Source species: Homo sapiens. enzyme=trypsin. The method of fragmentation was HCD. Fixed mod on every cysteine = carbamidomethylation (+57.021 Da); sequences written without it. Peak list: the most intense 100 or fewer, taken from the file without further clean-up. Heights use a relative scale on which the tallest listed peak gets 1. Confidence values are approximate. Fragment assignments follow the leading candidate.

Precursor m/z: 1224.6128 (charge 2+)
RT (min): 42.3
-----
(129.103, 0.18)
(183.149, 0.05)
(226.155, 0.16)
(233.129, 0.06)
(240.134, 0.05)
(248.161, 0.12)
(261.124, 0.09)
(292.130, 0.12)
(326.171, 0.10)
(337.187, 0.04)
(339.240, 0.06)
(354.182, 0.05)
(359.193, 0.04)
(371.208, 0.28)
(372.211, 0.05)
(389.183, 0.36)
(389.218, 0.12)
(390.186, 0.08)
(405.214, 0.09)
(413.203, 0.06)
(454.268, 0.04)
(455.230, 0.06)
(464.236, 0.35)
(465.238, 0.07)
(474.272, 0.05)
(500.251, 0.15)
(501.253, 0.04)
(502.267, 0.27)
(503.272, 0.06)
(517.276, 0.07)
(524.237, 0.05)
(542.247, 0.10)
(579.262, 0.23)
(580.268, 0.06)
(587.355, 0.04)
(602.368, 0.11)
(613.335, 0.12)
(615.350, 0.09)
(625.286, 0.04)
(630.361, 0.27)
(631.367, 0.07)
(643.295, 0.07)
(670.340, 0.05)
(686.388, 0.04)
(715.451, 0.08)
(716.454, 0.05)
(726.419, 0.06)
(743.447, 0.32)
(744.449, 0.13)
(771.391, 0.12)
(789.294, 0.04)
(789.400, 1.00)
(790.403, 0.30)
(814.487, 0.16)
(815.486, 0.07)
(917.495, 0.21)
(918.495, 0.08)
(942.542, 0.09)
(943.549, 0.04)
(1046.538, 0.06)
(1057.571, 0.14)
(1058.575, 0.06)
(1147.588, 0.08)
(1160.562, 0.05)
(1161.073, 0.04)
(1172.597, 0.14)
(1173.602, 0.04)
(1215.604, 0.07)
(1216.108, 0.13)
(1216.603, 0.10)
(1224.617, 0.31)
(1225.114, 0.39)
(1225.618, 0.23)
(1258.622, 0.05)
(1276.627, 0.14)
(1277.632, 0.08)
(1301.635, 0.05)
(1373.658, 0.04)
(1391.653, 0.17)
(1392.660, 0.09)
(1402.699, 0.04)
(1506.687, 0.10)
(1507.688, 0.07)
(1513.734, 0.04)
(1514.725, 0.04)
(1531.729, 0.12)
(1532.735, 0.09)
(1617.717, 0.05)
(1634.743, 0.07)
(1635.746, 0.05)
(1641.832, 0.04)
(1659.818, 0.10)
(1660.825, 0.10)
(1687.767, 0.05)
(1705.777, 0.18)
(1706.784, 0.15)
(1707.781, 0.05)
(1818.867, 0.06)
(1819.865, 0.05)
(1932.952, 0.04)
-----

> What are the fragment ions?
248.16 y2 +TK
464.24 y4 +SE
579.26 y5 +D
789.40 y7 +PI
917.50 y8 +K
1046.54 y9 +E
1147.59 y10 +T
1276.63 y11 +E
1391.65 y12 +N(deam)
1506.69 y13 +D
1634.74 y14 +Q
1705.78 y15 +A
1818.87 y16 +I
1160.56 y20^2
226.16 b2 +KP
389.22 b3 +Y
517.28 b4 +Q
630.36 b5 +L
743.45 b6 +I
814.49 b7 +A
942.54 b8 +Q
1057.57 b9 +D
1172.60 b10 +N(deam)
1301.64 b11 +E
1402.70 b12 +T
1531.73 b13 +E
1659.82 b14 +K
129.10 y1-H2O
359.19 y3-H2O
771.39 y7-H2O
1258.62 y11-H2O
1617.72 y14-NH3
1687.77 y15-H2O
371.21 b3-H2O
500.25 b4-NH3
613.34 b5-NH3
726.42 b6-NH3
602.37 a5
715.45 a6
1215.60 precursor-H2O^2
1216.11 precursor-NH3^2
1224.62 precursor^2
233.13 internal PY-CO
261.12 internal PY
292.13 internal YQ
326.17 internal PID
339.24 internal KPI
389.18 internal PYQ
405.21 internal YQL
413.20 internal PIDS
454.27 internal KPID
502.27 internal PYQL
542.25 internal PIDSE
615.35 internal PYQLI
643.30 internal PIDSET
686.39 internal PYQLIA
372.21 b3-H2O+i
390.19 internal PYQ+i
465.24 y4+i
501.25 b4-NH3+i
503.27 internal PYQL+i
580.27 y5+i
631.37 b5+i
716.45 a6+i
744.45 b6+i
790.40 y7+i
815.49 b7+i
918.50 y8+i
943.55 b8+i
1058.58 b9+i
1161.07 y20^2+i
1173.60 b10+i
1216.60 precursor-NH3^2+i
1225.11 precursor^2+i
1225.62 precursor^2+2i
1277.63 y11+i
1392.66 y12+i
1507.69 y13+i
1532.74 b13+i
1635.75 y14+i
1660.83 b14+i
1706.78 y15+i
1707.78 y15+2i
1819.87 y16+i

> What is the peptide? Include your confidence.
1. KPYQLIAQDN(deam)ETEKPIDSETK | high, 99%

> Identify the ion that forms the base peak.
Ion y7 is the peak at m/z 789.400: the last 7 residues (PIDSETK), charge 1+.

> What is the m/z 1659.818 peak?
It is b14 at m/z 1659.818: the first 14 residues (KPYQLIAQDNETEK), charge 1+.

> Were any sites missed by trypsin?
Missed sites: 0.